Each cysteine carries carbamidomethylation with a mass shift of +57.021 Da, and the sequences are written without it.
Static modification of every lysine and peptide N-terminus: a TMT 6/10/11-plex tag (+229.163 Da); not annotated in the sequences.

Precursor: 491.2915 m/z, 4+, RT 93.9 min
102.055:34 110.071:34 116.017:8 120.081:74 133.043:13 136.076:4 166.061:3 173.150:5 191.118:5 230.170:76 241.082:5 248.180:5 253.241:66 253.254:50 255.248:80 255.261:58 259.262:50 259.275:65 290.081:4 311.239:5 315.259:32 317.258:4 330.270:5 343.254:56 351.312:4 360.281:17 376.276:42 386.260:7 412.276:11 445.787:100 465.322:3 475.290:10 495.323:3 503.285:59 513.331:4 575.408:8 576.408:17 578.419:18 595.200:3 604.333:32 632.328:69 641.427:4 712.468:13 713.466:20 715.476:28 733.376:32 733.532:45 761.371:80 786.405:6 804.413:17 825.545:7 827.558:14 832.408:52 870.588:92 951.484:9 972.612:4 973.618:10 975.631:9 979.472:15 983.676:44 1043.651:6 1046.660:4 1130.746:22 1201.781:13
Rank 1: ICEEAFIHKK
Confidence in the match: confident, 99%
PTMs: only the fixed ones; Chemical formula: C81[13C]12H151N18[15N]3O22S; Protein match: 2-oxoglutarate dehydrogenase, mitochondrial (MGAL_10B090584, A0A8B6D0A9); Location: 540-549; Species: Mytilus galloprovincialis; Precursor neutral mass: 1961.137 Da; Order taken from the database: none
Matched peaks: {"870.588": "y3", "761.371": "b4", "230.170": "whole tag", "120.081": "imm(F)", "632.328": "b3", "503.285": "b2", "343.254": "b1", "832.408": "b5", "733.532": "y2", "983.676": "y4", "376.276": "y1", "110.071": "imm(H)", "102.055": "imm(E)", "604.333": "a3", "733.376": "a4", "315.259": "a1", "1130.746": "y5", "804.413": "a5", "979.472": "b6", "133.043": "imm(C(cam))", "1201.781": "y6", "475.290": "a2", "951.484": "a6", "290.081": "int. CE", "495.323": "int. HK"}

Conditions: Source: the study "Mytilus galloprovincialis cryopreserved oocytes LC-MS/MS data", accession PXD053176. Sample species: Mytilus galloprovincialis. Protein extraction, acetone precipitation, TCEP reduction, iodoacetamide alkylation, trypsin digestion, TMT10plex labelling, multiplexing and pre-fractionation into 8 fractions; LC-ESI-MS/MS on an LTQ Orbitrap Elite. Recorded for this sample: material: oocytes; multiplexed conditions: seawater control, DMSO 1.5 M, ethylene glycol 1.5 M, each cryoprotectant with flash freezing or monitored slow freezing; fraction: 6. Proteolysis was carried out with trypsin. Note that the instrument was LTQ Orbitrap Elite.